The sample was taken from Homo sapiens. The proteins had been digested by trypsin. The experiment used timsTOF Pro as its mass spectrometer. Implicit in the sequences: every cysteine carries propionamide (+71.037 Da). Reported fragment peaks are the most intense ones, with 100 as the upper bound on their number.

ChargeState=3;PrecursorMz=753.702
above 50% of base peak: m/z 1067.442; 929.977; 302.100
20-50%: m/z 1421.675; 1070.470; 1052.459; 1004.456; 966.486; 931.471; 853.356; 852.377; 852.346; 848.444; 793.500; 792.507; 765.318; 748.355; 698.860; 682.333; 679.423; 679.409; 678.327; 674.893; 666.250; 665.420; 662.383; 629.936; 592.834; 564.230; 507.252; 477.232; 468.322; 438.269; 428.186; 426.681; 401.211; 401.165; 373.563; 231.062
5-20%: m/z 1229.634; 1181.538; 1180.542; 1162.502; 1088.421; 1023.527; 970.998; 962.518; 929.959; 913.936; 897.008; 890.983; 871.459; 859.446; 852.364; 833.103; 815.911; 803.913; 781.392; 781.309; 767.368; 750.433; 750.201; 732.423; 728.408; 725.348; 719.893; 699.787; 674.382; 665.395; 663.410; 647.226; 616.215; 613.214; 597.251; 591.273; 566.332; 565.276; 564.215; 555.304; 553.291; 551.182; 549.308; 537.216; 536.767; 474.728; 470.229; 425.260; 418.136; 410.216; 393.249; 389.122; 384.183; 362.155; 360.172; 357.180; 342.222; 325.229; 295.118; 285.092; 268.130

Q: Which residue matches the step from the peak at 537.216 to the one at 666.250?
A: Gap of 129.034 observed, consistent with residue mass 129.043 for glutamate (E).

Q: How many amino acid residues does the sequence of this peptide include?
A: The peptide is 20 residues long.

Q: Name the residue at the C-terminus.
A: Y (tyrosine).

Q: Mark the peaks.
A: 537.216 [y4], 666.250 [y5], 765.318 [y6], 852.364 [y7], 426.681 [y7(2+)], 1067.442 [y9], 1180.542 [y10], 1421.675 [y12], 929.977 [y16(2+)], 231.062 [b2], 302.100 [b3], 401.165 [b4], 725.348 [b7], 966.486 [b9], 1162.502 [y10-H2O], 815.911 [y14-NH3(2+)], 970.998 [y17-NH3(2+)], 438.269 [int. PNLI], 468.322 [int. LIQL], 566.332 [int. PNLIQ], 1181.538 [y10 isotope]

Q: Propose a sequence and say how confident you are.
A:
  DDAVPNLIQLITNSVEM[+15.9949]HAY, fairly confident

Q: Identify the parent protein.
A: AP-1 complex subunit gamma-1 (AP1G1, O43747), residues 435 to 454.